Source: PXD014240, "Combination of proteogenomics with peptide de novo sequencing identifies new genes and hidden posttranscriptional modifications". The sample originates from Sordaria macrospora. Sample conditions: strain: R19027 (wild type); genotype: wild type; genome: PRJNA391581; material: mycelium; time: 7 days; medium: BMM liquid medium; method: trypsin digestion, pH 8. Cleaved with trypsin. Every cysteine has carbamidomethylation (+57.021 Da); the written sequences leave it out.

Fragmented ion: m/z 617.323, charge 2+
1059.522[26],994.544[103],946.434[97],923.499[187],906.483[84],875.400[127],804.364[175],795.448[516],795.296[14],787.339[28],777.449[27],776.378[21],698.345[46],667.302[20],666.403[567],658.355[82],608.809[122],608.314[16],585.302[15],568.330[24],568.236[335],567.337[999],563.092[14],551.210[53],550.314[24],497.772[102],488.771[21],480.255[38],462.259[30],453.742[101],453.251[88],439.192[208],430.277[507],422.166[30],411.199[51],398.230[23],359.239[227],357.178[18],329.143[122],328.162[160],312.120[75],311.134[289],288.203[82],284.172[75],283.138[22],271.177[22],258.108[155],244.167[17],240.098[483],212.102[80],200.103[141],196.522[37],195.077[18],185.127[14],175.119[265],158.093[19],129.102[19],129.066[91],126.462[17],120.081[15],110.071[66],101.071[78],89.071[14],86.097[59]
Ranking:
  (-18.01)-EQAQEVHAAIR (confidence 75%)
  something unlisted (confidence 25%)
Ions assigned:
m/z 567.337: y5
m/z 666.403: y6
m/z 795.448: y7
m/z 430.277: y4
m/z 240.098: b2
m/z 568.236: b5
m/z 311.134: b3
m/z 175.119: y1
m/z 359.239: y3
m/z 439.192: b4
m/z 923.499: y8
m/z 804.364: b7
m/z 328.162: QAQ internal
m/z 258.108: QE internal
m/z 200.103: QA internal
m/z 875.400: b8
m/z 608.809: p-NH3 2+
m/z 329.143: AQE internal
m/z 994.544: y9
m/z 497.772: y9 2+
m/z 453.742: y8-NH3 2+
m/z 946.434: b9
m/z 453.251: y8-H2O 2+
m/z 906.483: y8-NH3
m/z 288.203: y2
m/z 212.102: a2
m/z 101.071: immonium Q
m/z 284.172: y5 2+
m/z 110.071: immonium H
m/z 86.097: immonium L/I
m/z 551.210: b5-NH3
m/z 411.199: a4
m/z 462.259: y8 2+
m/z 422.166: b4-NH3
m/z 787.339: b7-NH3
m/z 1059.522: b10
m/z 550.314: y5-NH3
m/z 398.230: y7 2+
m/z 283.138: a3
m/z 271.177: y2-NH3
m/z 488.771: y9-H2O 2+
m/z 667.302: b6
m/z 158.093: y1-NH3
m/z 357.178: QEV internal
m/z 608.314: p-H2O 2+
m/z 185.127: AI internal